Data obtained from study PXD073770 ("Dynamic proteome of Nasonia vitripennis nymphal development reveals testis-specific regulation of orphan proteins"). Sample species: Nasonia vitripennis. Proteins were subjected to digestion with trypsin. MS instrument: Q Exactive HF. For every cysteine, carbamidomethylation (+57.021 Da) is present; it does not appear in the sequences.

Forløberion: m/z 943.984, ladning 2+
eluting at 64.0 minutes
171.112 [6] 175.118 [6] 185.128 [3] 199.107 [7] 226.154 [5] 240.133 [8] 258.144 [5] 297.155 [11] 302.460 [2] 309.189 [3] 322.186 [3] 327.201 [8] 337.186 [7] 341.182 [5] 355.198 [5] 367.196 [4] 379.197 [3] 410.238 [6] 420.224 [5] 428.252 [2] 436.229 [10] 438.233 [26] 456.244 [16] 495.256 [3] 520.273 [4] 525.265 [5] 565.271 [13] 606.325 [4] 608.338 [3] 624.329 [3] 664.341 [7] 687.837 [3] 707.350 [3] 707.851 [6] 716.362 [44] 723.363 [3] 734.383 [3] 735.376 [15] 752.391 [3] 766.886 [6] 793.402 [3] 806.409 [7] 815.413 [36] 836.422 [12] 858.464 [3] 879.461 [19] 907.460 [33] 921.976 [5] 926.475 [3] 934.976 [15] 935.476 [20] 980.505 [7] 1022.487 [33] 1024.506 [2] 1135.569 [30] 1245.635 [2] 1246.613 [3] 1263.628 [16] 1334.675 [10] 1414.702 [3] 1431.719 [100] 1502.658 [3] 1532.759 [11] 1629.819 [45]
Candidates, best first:
#1 (ac)-SKPTPAQLDATAVENFR [99%]
Modified residues: acetylation on the N-terminus | Elemental formula: C82H131N23O28 | Monoisotopic mass: 1885.9534 Da | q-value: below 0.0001 | Protein: N-acyl-aliphatic-L-amino acid amidohydrolase (A0A7M7R4K2) | Protein positions: 2-18 | Protein's organism: Nasonia vitripennis | Neutral mass: 1885.953 Da
Peaks accounted for:
mz,ion
175.118,y1 +R
322.186,y2 +F
436.229,y3 +N
565.271,y4 +E
664.341,y5 +V
735.376,y6 +A
836.422,y7 +T
907.460,y8 +A
1022.487,y9 +D
1135.569,y10 +L
1263.628,y11 +Q
1334.675,y12 +A
1431.719,y13 +P
716.362,y13++
1532.759,y14 +T
766.886,y14++
1629.819,y15 +P
815.413,y15++
879.461,y16++ +K
258.144,b2 +(ac)-SK
355.198,b3 +P
456.244,b4 +T
624.329,b6 +PA
752.391,b7 +Q
980.505,b9 +LD
1246.613,y11-NH3
1414.702,y13-NH3
707.350,y13-H2O++
707.851,y13-NH3++
806.409,y15-H2O++
240.133,b2-H2O
337.186,b3-H2O
438.233,b4-H2O
606.325,b6-H2O
734.383,b7-H2O
327.201,a3
428.252,a4
934.976,p-H2O++
935.476,p-NH3++
171.112,internal-AV
199.107,internal-PT
226.154,internal-KP
297.155,internal-PAQ
367.196,internal-PTPA
410.238,internal-PAQL
495.256,internal-PTPAQ
525.265,internal-PAQLD
608.338,internal-PTPAQL